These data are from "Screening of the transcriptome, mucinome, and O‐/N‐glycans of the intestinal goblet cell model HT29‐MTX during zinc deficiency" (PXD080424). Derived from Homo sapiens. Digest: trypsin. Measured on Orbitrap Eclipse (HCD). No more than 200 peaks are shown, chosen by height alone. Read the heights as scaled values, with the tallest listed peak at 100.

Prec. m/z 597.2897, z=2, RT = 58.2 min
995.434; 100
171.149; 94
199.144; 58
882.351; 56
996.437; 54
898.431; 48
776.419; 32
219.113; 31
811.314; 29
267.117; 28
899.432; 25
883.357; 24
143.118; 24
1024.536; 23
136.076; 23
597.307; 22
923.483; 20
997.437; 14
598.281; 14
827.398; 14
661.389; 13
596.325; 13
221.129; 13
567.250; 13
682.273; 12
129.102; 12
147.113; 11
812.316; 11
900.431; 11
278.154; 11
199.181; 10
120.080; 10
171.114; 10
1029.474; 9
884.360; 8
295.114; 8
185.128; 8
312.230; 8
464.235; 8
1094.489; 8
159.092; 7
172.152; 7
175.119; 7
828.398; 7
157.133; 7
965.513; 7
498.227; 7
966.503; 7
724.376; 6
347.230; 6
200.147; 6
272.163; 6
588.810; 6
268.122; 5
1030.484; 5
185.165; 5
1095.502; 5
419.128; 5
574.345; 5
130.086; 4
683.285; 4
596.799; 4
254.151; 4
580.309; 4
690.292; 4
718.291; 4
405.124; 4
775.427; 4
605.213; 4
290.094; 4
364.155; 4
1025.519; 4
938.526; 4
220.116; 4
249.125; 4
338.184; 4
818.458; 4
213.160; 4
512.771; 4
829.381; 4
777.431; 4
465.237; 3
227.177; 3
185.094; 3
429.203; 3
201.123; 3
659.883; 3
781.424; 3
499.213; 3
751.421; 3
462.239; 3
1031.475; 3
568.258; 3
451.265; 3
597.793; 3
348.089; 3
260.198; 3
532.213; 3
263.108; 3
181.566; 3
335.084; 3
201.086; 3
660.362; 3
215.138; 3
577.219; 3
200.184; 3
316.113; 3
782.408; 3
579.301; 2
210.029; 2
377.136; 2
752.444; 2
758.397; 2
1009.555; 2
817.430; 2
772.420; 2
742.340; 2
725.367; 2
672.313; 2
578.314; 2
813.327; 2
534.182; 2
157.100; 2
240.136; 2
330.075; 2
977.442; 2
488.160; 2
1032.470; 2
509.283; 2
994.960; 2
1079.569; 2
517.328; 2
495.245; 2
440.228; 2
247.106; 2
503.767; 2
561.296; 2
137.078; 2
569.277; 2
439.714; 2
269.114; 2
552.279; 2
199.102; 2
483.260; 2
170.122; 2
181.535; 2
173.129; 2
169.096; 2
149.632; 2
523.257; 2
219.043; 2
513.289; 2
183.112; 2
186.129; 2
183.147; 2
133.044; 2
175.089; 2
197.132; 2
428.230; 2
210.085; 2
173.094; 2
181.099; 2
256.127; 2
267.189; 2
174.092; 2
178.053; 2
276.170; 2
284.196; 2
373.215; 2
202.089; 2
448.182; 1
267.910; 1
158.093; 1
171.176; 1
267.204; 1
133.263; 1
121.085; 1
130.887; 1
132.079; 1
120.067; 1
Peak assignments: 147.113 (y1 +K) | 278.154 (y2 +M) | 464.235 (y3 +W) | 567.250 (y4 +C) | 682.273 (y5 +D) | 811.314 (y6 +E) | 882.351 (y7 +A) | 995.434 (y8 +L) | 498.227 (y8++) | 1094.489 (y9 +V) | 199.144 (b2 +VV) | 312.230 (b3 +L) | 129.102 (y1-H2O) | 130.086 (y1-NH3) | 171.149 (a2) | 157.133 (int(LA-CO)) | 173.094 (int(AE-CO)) | 185.128 (int(LA)) | 185.165 (int(VL-CO)) | 201.086 (int(AE)) | 213.160 (int(VL)) | 219.043 (int(DC)) | 284.196 (int(VLA)) | 290.094 (int(CW)) | 316.113 (int(AED)) | 330.075 (int(EDC-H2O)) | 348.089 (int(EDC)) | 405.124 (int(DCW)) | 419.128 (int(AEDC)) | 159.092 (imm. W) | 172.152 (a2 13C) | 200.147 (b2 13C) | 465.237 (y3 13C) | 568.258 (y4 13C) | 812.316 (y6 13C) | 883.357 (y7 13C) | 884.360 (y7 13C2) | 996.437 (y8 13C) | 997.437 (y8 13C2) | 1095.502 (y9 13C)
Proposed peptide: VVLAEDCWMK, probability 0.99
Chemical formula: C53H84N12O15S2 | Monoisotopic mass: 1192.5621 Da | Explained intensity: 46% | Cleavages seen: 9 of 9 | Source protein: Guanidino acid hydrolase, mitochondrial (AGMAT, Q9BSE5) | Residues: 244-253 | Protein's organism: Homo sapiens | Observed mass: 1192.565 Da | Order not fixed by the main ion series: none